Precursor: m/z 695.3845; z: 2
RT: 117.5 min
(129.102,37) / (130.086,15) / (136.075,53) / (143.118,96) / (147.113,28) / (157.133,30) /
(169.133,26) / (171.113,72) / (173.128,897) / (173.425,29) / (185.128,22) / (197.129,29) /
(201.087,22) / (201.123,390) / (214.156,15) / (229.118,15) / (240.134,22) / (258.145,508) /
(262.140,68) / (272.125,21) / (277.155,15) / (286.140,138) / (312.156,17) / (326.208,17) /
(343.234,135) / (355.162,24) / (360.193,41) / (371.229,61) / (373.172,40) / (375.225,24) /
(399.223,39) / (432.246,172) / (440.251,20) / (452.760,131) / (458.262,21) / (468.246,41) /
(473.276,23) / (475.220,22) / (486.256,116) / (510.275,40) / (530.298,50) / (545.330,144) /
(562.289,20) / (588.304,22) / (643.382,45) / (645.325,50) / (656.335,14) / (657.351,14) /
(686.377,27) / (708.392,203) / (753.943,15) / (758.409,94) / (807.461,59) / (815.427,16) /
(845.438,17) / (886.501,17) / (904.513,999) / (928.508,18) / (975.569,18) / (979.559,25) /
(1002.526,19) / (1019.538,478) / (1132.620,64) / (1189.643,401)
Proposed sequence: SLGLDPVYLGIDK - 0.99
Mods: none | Elemental formula: C64H104N14O20 | Mass error: -0.5 ppm | Explained intensity: 91% | Neutral mass: 1388.754 Da | Order not shown by the fragments: S1-L2
Ions assigned: 147.113 -> y1; 262.140 -> y2; 375.225 -> y3; 432.246 -> y4; 545.330 -> y5; 708.392 -> y6; 807.461 -> y7; 904.513 -> y8; 452.760 -> y8 2+; 1019.538 -> y9; 510.275 -> y9 2+; 1132.620 -> y10; 1189.643 -> y11; 201.123 -> b2; 258.145 -> b3; 371.229 -> b4; 486.256 -> b5; 845.438 -> b8; 129.102 -> y1-H2O; 130.086 -> y1-NH3; 886.501 -> y8-H2O; 240.134 -> b3-H2O; 468.246 -> b5-H2O; 173.128 -> a2; 343.234 -> a4; 458.262 -> a5; 686.377 -> p-H2O 2+; 143.118 -> int. LG-CO; 169.133 -> int. PV-CO; 171.113 -> int. LG; 197.129 -> int. PV; 229.118 -> int. LD; 277.155 -> int. YL; 286.140 -> int. GLD; 312.156 -> int. DPV; 360.193 -> int. PVY; 399.223 -> int. LGLD; 473.276 -> int. PVYL; 475.220 -> int. DPVY; 530.298 -> int. PVYLG; 643.382 -> int. PVYLGI; 136.075 -> immonium Y

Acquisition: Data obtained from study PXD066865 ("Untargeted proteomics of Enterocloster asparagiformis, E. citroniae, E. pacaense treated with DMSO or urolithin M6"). Experimental condition: material: cell lysate; treatment: vehicle (DMSO); time: 4 h. enzyme=trypsin. Instrument: Orbitrap Fusion.